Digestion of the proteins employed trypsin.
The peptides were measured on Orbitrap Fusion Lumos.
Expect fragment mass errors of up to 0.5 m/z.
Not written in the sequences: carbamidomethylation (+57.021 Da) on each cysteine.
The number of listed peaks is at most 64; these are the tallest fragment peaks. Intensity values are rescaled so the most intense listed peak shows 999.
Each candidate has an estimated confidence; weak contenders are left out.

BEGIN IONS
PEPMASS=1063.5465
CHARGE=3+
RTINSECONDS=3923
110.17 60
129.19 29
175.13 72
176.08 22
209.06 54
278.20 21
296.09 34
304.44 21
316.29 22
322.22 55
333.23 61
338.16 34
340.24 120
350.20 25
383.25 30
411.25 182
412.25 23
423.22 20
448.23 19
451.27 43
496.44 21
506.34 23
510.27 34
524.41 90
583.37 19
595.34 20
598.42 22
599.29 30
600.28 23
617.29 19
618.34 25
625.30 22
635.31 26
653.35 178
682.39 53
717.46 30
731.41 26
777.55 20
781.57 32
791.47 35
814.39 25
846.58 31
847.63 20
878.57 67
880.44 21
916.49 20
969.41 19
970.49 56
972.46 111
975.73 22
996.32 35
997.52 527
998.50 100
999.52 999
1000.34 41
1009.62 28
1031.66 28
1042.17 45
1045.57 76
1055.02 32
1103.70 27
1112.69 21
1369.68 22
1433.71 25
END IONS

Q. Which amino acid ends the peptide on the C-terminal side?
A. That is lysine (K).

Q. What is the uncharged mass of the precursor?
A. Computed: 3187.618 Da. Method: (m/z − 1.00728) × 3.

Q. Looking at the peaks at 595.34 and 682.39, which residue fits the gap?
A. Gap of 87.05 observed, consistent with residue mass 87.03 for serine (S).

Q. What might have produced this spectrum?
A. TTHALEPSKPLAHDEKPITIEVVSM[Oxidation]DWK, probability 99%

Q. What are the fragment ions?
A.
m/z 110.17: imm H
m/z 129.19: y1-H2O
m/z 175.13: a2
m/z 316.29: y2-NH3
m/z 322.22: b3-H2O
m/z 333.23: y2
m/z 340.24: b3
m/z 383.25: a4
m/z 411.25: b4
m/z 412.25: b4+i
m/z 448.23: y3
m/z 506.34: b5-H2O
m/z 524.41: b5
m/z 595.34: y4
m/z 635.31: b6-H2O
m/z 653.35: b6
m/z 682.39: y5
m/z 717.46: y12²⁺
m/z 878.57: b16²⁺
m/z 880.44: y7
m/z 972.46: y16²⁺
m/z 1009.62: y8
m/z 1045.57: b10-NH3
m/z 1112.69: y19²⁺
m/z 1433.71: y12

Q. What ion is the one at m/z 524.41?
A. At m/z 524.41: b5, corresponding to the first 5 residues (TTHAL), charge 1+.

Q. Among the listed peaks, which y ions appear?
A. y2, y3, y4, y5, y7, y8, y12, y16 and y19.